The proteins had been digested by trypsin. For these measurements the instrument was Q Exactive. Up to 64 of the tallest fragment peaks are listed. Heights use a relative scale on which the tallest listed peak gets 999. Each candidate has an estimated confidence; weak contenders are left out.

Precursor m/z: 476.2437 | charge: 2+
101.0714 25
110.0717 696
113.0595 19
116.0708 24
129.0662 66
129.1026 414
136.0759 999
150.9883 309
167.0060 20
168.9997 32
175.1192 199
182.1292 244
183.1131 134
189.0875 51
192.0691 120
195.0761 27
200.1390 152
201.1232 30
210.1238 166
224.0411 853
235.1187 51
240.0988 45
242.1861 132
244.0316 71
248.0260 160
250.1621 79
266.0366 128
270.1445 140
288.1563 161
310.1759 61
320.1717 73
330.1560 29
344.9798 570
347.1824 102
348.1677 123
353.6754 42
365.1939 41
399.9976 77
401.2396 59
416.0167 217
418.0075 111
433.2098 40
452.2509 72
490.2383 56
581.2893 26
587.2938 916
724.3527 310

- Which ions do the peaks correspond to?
  101.0714 [a1], 110.0717 [immonium H], 175.1192 [y1], 200.1390 [a2], 210.1238 [b2-H2O], 347.1824 [b3-H2O], 348.1677 [b3-NH3], 353.6754 [y5-H2O²⁺], 365.1939 [b3], 490.2383 [y3], 587.2938 [y4], 724.3527 [y5]

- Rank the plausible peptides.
  QVHPWER
Reliability: 0.95

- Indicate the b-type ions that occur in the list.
  b3.

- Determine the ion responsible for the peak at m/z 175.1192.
  Peak m/z 175.1192 -> y1: the last residue (R), charge 1+.